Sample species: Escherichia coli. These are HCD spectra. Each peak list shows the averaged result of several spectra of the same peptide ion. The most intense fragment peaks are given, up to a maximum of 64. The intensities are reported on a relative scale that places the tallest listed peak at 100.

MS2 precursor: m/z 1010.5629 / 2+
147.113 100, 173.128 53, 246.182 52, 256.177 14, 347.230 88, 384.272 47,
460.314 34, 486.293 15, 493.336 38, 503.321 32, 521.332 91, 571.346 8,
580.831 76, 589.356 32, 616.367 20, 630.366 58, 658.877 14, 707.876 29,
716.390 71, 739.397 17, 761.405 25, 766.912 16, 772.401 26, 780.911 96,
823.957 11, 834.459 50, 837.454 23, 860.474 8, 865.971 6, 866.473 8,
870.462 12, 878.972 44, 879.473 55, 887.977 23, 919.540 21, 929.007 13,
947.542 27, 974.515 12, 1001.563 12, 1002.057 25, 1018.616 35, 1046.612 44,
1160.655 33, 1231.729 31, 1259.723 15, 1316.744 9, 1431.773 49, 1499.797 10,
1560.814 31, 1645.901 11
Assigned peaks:
147.113 → y1
246.182 → y2
256.177 → b2
347.230 → y3
384.272 → b3
460.314 → y4
493.336 → a4
503.321 → b4-18
521.332 → b4
571.346 → y5-18
580.831 → b10^2
589.356 → y5
630.366 → b11^2
658.877 → b12^2
707.876 → b13-17^2
716.390 → b13^2
761.405 → y7
772.401 → b14-17^2
780.911 → b14^2
834.459 → b7
837.454 → b15^2
860.474 → y8
878.972 → b16-18^2
879.473 → b16-18^2 iso1
887.977 → b16^2
919.540 → a8
929.007 → b17-17^2
947.542 → b8
974.515 → y9
1001.563 → precursor-18^2
1002.057 → precursor-17^2
1018.616 → a9
1046.612 → b9
1160.655 → b10
1231.729 → a11
1259.723 → b11
1316.744 → b12
1431.773 → b13
1499.797 → y14
1560.814 → b14
Sequence: RVKHPSEIVNVGDEITVK
Confidence in the match: 0.99
Other contenders: nothing close
Modifications: none; Elemental formula: C88H150N26O28; Monoisotopic mass: 2019.1113 Da; Share of listed intensity explained: 90%; Cleavages seen: 14 of 17; Protein match: Small ribosomal subunit protein bS1 (rpsA, P0AG67); Residues: 227-244; Organism: Escherichia coli; Residues whose order the peaks leave open: R1-V2, P5-E7